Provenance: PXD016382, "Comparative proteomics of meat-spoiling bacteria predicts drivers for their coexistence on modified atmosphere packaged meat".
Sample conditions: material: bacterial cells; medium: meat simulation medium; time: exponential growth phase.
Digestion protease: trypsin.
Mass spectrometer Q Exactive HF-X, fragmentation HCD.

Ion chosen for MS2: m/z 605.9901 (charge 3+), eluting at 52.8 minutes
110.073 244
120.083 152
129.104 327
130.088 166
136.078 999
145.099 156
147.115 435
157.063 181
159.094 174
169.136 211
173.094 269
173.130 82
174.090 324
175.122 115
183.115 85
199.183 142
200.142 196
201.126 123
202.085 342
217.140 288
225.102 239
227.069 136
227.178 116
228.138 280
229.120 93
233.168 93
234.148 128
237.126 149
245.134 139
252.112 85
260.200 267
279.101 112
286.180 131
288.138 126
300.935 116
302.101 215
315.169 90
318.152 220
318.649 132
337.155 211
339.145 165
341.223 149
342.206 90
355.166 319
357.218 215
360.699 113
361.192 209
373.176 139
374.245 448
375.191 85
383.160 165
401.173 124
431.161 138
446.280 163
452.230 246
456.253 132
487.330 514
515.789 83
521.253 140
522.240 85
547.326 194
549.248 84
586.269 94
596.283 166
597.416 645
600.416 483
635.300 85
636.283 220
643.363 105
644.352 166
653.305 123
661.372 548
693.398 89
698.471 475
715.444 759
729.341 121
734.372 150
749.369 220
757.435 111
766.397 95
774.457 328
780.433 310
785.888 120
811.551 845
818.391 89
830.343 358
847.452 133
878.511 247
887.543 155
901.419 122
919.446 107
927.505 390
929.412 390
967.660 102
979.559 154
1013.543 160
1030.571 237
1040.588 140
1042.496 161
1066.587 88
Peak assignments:
175.122  y1
446.280  y4
547.326  y5
661.372  y6
774.457  y7
887.543  y8
586.269  b5
830.343  b7
929.412  b8
1042.496  b9
643.363  y6-H2O
757.435  y7-NH3
901.419  a8
110.073  H immonium
136.078  Y immonium
Peptide: YHDAVDEVLLNTAISR
Chance of being right: 99%
Modified residues: none
Calculated monoisotopic mass: 1814.9163 Da
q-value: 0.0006
Protein match: Low temperature requirement C protein (C122C_1870, A0A9Q3XTJ3)
Residues: 34-49
Species: Leuconostoc gasicomitatum
Probable second peptide in the scan: TAIFSAIAAGYK, 2+, precursor 606.84. Ions: y1 147.115, b2 173.094, b3 286.180, y7 693.398, y8 780.433, y9 927.505, y10 1040.588